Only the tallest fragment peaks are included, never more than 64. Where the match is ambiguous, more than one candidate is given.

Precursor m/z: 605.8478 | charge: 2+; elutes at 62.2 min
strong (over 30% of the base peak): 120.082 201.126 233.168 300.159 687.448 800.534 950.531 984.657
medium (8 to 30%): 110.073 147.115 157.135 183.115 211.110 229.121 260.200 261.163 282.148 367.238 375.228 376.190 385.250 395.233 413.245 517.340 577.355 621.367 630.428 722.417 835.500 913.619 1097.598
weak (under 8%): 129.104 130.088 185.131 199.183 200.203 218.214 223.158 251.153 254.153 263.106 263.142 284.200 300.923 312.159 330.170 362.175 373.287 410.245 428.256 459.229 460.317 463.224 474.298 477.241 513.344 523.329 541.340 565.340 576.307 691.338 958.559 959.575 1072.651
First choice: LFDLTFVDIK
Reliability: 0.99
Close rivals: n/a
Molecular formula: C59H91N11O16
Calculated monoisotopic mass: 1209.6645 Da
Explained intensity: 29%
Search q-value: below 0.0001
Protein match: L-arabinose isomerase (araA, A0AB35G1H1)
Residues: 465-474
Residues whose order the peaks leave open: none
Ion assignments: 233.168 a2 | 120.082 imm. F | 950.531 y8 | 260.200 y2 | 376.190 b3 | 722.417 y6 | 261.163 b2 | 375.228 y3 | 147.115 y1 | 835.500 y7 | 1097.598 y9 | 621.367 y5 | 129.104 y1-H2O | 463.224 int TFVD | 474.298 y4 | 477.241 int FDLT | 130.088 y1-NH3 | 330.170 int DLT | 362.175 int FVD | 312.159 int DLT-H2O

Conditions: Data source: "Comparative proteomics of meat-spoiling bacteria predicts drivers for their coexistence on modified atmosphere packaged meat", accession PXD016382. Sample details: material: bacterial cells; medium: meat simulation medium; time: exponential growth phase. Proteolytic enzyme: trypsin. Instrument = Q Exactive HF-X; fragmentation = HCD.